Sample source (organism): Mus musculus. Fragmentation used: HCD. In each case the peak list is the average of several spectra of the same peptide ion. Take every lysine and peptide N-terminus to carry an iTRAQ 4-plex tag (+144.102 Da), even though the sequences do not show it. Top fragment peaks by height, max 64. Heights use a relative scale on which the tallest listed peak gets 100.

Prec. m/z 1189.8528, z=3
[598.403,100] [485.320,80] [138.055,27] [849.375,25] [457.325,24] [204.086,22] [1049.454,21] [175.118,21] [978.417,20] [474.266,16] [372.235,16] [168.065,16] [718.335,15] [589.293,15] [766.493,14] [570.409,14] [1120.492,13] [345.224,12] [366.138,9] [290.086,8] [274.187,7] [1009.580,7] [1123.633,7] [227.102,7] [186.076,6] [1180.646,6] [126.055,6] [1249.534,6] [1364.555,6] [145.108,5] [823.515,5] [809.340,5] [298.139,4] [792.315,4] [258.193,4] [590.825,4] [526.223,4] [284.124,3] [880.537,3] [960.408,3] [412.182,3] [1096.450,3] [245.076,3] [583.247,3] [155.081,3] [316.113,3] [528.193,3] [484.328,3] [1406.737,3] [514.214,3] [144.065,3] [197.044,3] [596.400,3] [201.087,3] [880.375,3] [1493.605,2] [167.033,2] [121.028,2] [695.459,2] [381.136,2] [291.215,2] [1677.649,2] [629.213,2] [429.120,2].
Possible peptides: {"LGGLLPAGGENGPEATDVS(ph)DEDEAAEMEDEAVR": "moderate, 80%", "LGGLLPAGGENGPEAT(ph)DVSDEDEAAEMEDEAVR": "very weak, 20%"}
Localization is not certain.
Identified fragments (top candidate):
mz,ion
145.108,tag ion
155.081,int(GP)
175.118,y1
201.087,int(EA)
227.102,int(PE)
245.076,int(DE)
258.193,b1
274.187,y2
284.124,int(GPE)
298.139,int(PEA)
316.113,int(DEA)
345.224,y3
372.235,b3
412.182,int(PAGGE)
457.325,a4
474.266,y4
485.320,b4
514.214,int(PEATD)
526.223,int(PAGGEN)
570.409,a5
589.293,y5
598.403,b5
695.459,b6
718.335,y6
766.493,b7
823.515,b8
849.375,y7
880.537,b9
960.408,y8-H2O
978.417,y8
1009.580,b10
1049.454,y9
1120.492,y10
1180.646,b12
1249.534,y11
1364.555,y12
1406.737,b14
1493.605,y13
1677.649,y15-H3PO4